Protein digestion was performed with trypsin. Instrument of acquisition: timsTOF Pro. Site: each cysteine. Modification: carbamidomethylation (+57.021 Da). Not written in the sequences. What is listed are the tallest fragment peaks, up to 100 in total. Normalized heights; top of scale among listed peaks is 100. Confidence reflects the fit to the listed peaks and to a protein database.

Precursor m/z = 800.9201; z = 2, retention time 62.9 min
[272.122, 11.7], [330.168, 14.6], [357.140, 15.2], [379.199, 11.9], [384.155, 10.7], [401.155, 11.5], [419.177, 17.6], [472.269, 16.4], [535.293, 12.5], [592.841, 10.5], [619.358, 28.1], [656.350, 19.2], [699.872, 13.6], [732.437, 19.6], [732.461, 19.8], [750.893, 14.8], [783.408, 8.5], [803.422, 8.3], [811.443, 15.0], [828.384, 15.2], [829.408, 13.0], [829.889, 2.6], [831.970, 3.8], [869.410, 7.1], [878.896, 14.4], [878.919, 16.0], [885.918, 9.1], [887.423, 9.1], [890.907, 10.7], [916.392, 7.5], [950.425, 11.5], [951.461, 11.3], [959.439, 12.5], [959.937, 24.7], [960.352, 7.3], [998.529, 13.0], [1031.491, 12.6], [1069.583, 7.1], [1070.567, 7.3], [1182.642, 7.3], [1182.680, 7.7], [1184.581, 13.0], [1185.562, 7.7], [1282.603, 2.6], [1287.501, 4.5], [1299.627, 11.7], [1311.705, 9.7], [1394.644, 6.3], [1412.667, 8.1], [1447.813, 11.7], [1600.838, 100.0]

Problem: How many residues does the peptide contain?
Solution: Its length is 14 residues.

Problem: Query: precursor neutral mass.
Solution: In daltons, 1599.826, from (m/z − 1.00728) × 2.

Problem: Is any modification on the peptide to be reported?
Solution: No, none to report.

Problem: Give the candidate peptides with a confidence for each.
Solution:
- TTSEIAEHLFLSPR 99%

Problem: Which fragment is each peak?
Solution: precursor 1600.838, y5 619.358, y6 732.437, y11^2+ 656.350, b4 419.177, internal-SEI 330.168, y12^2+ 699.872, y8 998.529, y9^2+ 535.293, b3-H2O 272.122, y11 1311.705, y10 1182.680, b8 869.410, y9 1069.583